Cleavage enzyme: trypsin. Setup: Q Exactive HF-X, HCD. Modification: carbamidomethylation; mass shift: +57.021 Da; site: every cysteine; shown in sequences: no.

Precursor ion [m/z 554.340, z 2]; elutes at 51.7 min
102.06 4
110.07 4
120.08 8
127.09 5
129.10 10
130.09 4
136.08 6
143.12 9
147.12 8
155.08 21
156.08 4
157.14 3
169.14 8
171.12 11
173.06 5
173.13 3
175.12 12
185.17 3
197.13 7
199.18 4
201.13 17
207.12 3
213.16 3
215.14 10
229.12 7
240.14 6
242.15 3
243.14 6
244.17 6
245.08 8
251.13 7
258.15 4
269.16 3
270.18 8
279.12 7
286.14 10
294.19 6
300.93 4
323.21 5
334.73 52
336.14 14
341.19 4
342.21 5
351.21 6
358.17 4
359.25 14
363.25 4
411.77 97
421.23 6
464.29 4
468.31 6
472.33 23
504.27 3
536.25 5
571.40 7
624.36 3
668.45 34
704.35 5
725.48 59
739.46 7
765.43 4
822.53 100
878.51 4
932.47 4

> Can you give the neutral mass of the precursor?
The calculation (m/z − 1.00728) × 2 returns 1106.665 Da.

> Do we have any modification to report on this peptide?
No.

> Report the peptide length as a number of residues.
Peptide length = 11 residues.

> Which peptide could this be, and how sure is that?
1. GDLPGPVIALR [99%]

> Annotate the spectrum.
175.12 y1 +R, 359.25 y3 +AL, 472.33 y4 +I, 571.40 y5 +V, 668.45 y6 +P, 334.73 y6++, 725.48 y7 +G, 363.25 y7++, 822.53 y8 +P, 411.77 y8++, 468.31 y9++ +L, 173.06 b2 +GD, 286.14 b3 +L, 258.15 a3, 127.09 internal-PG-CO, 155.08 internal-PG, 169.14 internal-PV-CO, 185.17 internal-VI-CO, 197.13 internal-PV, 201.13 internal-DL-CO, 213.16 internal-VI, 229.12 internal-DL, 351.21 internal-PGPV, 464.29 internal-PGPVI